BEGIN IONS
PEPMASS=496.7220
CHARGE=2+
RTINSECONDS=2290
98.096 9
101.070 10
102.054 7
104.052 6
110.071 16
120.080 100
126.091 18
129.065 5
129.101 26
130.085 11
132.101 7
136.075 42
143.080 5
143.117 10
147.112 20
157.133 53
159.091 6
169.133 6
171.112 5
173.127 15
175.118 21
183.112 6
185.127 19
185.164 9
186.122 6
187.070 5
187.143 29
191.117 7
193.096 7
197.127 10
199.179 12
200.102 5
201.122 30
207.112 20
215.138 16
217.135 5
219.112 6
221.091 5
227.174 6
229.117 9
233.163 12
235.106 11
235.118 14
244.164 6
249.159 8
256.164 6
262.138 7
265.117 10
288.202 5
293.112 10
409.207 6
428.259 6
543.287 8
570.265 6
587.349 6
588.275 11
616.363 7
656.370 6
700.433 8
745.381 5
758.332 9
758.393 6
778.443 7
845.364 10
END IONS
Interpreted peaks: 147.112 -> y1; 262.138 -> y2; 409.207 -> y3; 758.332 -> y6; 845.364 -> y7; 235.106 -> b2; 129.101 -> y1-H2O; 130.085 -> y1-NH3; 207.112 -> a2; 120.080 -> imm(F)
Proposed peptide: FSSFDFDK
Estimated confidence: 0.99
Runners-up: none close
Calculated monoisotopic mass: 991.4287 Da
Intensity explained: 27%
Backbone bonds with an ion: 5 of 7
Neutral mass: 991.429 Da

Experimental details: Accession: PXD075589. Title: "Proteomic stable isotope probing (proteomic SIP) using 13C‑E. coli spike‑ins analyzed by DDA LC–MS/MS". Sample conditions: organism: mouse gut microbiome with Escherichia coli spike-in; material: feces peptides spiked with E. coli peptides; treatment: 13C-labeled E. coli peptide spike-in; dose: 50 atom% 13C. Proteolytic enzyme: trypsin. The instrument was Orbitrap Fusion, and the fragmentation method was HCD.